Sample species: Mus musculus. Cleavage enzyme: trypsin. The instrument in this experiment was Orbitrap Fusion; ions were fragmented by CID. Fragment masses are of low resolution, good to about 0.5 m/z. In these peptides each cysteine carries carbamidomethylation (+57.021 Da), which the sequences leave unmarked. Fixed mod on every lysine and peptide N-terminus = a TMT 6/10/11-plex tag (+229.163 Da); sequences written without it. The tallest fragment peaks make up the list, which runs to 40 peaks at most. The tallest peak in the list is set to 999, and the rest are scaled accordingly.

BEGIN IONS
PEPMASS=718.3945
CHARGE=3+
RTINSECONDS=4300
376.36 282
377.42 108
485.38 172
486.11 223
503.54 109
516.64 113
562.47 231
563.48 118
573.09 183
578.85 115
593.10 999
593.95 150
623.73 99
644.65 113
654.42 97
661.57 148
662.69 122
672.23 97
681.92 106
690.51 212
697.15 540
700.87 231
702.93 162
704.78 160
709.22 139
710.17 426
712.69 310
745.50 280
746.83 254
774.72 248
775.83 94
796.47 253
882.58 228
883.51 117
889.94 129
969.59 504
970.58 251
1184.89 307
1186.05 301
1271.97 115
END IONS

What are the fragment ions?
{"376.36": "y_1 +K", "562.47": "y_2 +W", "661.57": "y_3 +V", "774.72": "y_4 +L", "1184.89": "y_8", "593.10": "y_8²⁺", "1271.97": "y_9 +S", "745.50": "b_7", "882.58": "b_8 +H", "969.59": "b_9 +S", "485.38": "b_9²⁺", "690.51": "b_13²⁺", "796.47": "b_15²⁺ +LV", "889.94": "b_16²⁺ +W", "712.69": "precursor-H2O³⁺", "775.83": "y_4+i", "970.58": "b_9+i"}

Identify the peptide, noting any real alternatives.
ASGAGATHSPPTDLVWK
Confidence: 99%